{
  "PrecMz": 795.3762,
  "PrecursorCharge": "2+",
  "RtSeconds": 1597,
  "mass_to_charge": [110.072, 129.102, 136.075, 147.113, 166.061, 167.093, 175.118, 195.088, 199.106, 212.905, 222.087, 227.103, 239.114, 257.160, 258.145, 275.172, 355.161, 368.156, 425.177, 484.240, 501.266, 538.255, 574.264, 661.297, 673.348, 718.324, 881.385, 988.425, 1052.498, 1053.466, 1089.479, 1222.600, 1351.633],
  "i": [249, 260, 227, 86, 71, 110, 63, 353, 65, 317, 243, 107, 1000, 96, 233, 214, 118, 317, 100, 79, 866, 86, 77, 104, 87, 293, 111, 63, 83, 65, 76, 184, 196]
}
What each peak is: 147.113 (y1); 275.172 (y2); 501.266 (y4); 673.348 (y6); 1052.498 (y9); 1222.600 (y11); 1351.633 (y12); 239.114 (b2); 368.156 (b3); 425.177 (b4); 538.255 (b5); 988.425 (b9); 1089.479 (b10); 129.102 (y1-H2O); 257.160 (y2-H2O); 258.145 (y2-NH3); 484.240 (y4-NH3); 199.106 (TP internal); 227.103 (PE internal); 355.161 (PEQ internal); 110.072 (Imm-H); 136.075 (Imm-Y)
Possible sequences:
* THEGLYTDATPEQK: 99%
Calculated mass: 1588.7369 Da
Precursor mass error: +0.6 ppm
Matched intensity: 73%
Species: Dreissena polymorpha
Residues the ladder does not order: T1-H2, Y6-D8, P11-E12

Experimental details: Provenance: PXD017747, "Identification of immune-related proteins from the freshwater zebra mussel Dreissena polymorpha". Taxon: Dreissena polymorpha. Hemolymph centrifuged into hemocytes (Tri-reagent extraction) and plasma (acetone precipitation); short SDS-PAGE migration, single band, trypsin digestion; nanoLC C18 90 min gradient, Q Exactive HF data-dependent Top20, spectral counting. Protease: trypsin. Mass spectrometer: Q Exactive HF.